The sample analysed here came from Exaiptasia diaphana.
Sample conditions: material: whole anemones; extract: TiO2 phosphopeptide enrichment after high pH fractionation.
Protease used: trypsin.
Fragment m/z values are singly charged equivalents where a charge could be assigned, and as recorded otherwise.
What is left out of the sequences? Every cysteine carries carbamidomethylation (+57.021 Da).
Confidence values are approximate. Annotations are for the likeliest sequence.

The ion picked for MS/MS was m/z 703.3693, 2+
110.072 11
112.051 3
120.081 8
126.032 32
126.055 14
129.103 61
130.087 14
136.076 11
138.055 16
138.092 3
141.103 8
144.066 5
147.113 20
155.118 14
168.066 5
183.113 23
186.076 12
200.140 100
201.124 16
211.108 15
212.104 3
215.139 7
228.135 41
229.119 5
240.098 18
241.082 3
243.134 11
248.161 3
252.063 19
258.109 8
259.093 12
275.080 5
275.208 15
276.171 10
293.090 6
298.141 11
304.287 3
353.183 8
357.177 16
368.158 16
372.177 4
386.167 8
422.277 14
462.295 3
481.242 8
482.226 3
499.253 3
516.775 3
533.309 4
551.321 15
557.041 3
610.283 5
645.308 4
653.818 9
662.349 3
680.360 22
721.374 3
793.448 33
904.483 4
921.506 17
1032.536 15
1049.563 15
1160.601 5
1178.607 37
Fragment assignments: 120.08 [imm F], 129.10 [y1-H2O], 130.09 [y1-NH3], 147.11 [y1], 200.14 [a2], 211.11 [b2-NH3], 215.14 [internal-LE-CO], 228.14 [b2], 240.10 [internal-EQ-H2O], 241.08 [internal-EE-H2O], 243.13 [internal-LE], 258.11 [internal-EQ], 259.09 [internal-EE], 275.21 [y2], 276.17 [internal-FK], 357.18 [b3], 368.16 [internal-EQQ-H2O], 372.18 [internal-LEE], 386.17 [internal-EQQ], 422.28 [y3], 499.25 [internal-LEQQ], 516.78 [y8-NH3^2+], 533.31 [y4-H2O], 551.32 [y4], 662.35 [y5-H2O], 680.36 [y5], 793.45 [y6], 904.48 [y7-NH3], 921.51 [y7], 1032.54 [y8-NH3], 1049.56 [y8], 1160.60 [y9-H2O], 1178.61 [y9]
Match: NLEQQLEEFKK (99%)
Formula: C62H100N16O21
Theoretical neutral mass: 1404.7249 Da
Precursor mass error: -0.6 ppm
Backbone bonds with an ion: 9 of 10
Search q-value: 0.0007
Precursor neutral mass: 1404.724 Da